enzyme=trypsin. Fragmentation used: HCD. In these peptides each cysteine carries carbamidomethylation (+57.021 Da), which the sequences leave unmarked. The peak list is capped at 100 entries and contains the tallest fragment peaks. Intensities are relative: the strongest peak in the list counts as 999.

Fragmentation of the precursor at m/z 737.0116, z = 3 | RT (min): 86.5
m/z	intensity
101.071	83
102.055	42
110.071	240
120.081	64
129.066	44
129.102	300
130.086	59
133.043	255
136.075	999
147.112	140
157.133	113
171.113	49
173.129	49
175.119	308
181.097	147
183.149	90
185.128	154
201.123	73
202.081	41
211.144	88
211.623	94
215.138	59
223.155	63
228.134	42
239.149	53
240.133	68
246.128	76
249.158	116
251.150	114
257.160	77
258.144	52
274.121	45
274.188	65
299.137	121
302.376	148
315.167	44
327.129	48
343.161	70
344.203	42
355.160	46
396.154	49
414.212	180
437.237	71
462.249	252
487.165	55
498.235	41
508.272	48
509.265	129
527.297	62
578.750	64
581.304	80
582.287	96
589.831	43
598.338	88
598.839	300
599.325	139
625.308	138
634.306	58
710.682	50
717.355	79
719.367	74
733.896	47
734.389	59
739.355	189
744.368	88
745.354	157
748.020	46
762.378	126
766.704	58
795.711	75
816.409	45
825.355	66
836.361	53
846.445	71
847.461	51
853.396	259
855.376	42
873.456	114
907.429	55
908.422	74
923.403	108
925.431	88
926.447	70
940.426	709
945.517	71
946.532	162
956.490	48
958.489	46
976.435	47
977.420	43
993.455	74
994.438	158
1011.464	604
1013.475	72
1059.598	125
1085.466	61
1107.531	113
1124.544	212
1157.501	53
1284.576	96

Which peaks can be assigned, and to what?
175.119 [y1 +R], 274.188 [y2 +V], 462.249 [y4 +GM], 625.308 [y5 +Y], 739.355 [y6 +N], 853.396 [y7 +N], 940.426 [y8 +S], 1011.464 [y9 +A], 1124.544 [y10 +L], 1284.576 [y11 +C], 855.376 [y14^2+ +VYY], 257.160 [b2 +QK], 599.325 [b6], 762.378 [b7 +Y], 925.431 [b8 +Y], 1085.466 [b9 +C], 836.361 [y7-NH3], 923.403 [y8-NH3], 993.455 [y9-H2O], 994.438 [y9-NH3], 1107.531 [y10-NH3], 239.149 [b2-H2O], 240.133 [b2-NH3], 120.081 [b2-H2O^2+], 355.160 [b3-NH3], 581.304 [b6-H2O], 582.287 [b6-NH3], 744.368 [b7-H2O], 745.354 [b7-NH3], 907.429 [b8-H2O], 908.422 [b8-NH3], 101.071 [a1], 734.389 [a7], 129.066 [internal AG], 157.133 [internal LA-CO], 185.128 [internal LA], 202.081 [internal SN], 228.134 [internal AGV], 246.128 [internal CL-CO], 274.121 [internal CL], 299.137 [internal YY-CO], 315.167 [internal KDA], 327.129 [internal YY], 343.161 [internal DAGV], 487.165 [internal YYC], 133.043 [imm. C(cam)], 136.075 [imm. Y], 926.447 [b8 iso1]

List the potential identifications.
QKDAGVYYCLASNNYGMVR
Match probability: 99%

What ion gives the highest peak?
Assignment for m/z 136.075: imm. Y, i.e. the immonium ion of tyrosine.

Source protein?
Contactin-1 (Cntn1, P12960, Mus musculus), residues 106 to 124.

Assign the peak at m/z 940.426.
At m/z 940.426: y8, corresponding to the last 8 residues (SNNYGMVR), charge 1+.

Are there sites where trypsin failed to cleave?
After K2; 1 in total.